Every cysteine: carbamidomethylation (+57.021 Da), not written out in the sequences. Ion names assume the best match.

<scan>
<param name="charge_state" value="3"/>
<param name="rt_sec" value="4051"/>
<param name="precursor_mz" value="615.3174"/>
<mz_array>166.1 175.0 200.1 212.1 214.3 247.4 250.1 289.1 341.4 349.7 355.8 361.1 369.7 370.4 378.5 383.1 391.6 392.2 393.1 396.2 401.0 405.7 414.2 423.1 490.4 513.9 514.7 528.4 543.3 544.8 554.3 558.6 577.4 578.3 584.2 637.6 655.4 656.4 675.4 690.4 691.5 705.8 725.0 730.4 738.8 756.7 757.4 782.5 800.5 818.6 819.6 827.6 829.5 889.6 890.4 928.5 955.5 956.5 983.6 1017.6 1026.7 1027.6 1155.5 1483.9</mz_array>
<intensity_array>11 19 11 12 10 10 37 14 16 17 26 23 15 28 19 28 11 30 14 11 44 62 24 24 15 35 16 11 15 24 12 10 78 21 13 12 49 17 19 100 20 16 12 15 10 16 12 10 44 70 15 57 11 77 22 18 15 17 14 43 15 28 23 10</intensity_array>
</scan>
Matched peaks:
| m/z | ion |
|---|---|
| 175.0 | y1 |
| 361.1 | y2 |
| 490.4 | y3 |
| 577.4 | y4 |
| 690.4 | y5 |
| 818.6 | y6 |
| 889.6 | y7 |
| 1017.6 | y8 |
| 544.8 | y9 2+ |
| 655.4 | b6 |
| 827.6 | b8 |
| 955.5 | b9 |
| 1026.7 | b10 |
| 513.9 | b10 2+ |
| 1483.9 | b14 |
| 800.5 | y6-H2O |
| 396.2 | b4-H2O |
| 414.2 | b4 or b8 2+ |
| 578.3 | y4 13C |
| 656.4 | b6 13C |
| 691.5 | y5 13C |
| 819.6 | y6 13C |
| 890.4 | y7 13C |
Putative peptide: AGRELQTAQAQLSEWR
Posterior probability: 0.99
Other possibilities: -
PTMs: none
Chemical formula: C78H126N26O26
Calculated monoisotopic mass: 1842.9337 Da
Precursor mass error: -1.8 ppm
Matched intensity: 52%
Bonds covered: 10 of 15
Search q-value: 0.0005
From protein: Myosin-14 (MYH14, Q7Z406)
Position in protein: 1379-1394
Taxon: Homo sapiens
Neutral mass: 1842.930 Da
Residues whose order the peaks leave open: A1-Q6

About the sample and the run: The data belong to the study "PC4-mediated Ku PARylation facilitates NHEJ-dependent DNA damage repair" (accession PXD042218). The biological material was derived from Homo sapiens. Recorded for this sample: strain: Huh7; material: cell lysate; treatment: immunoprecipitation with anti-PC4 antibody; extract: anti-PC4 immunoprecipitate. The sample was digested using trypsin. Setup: Orbitrap Fusion, HCD. Fragment tolerance: 0.5 m/z.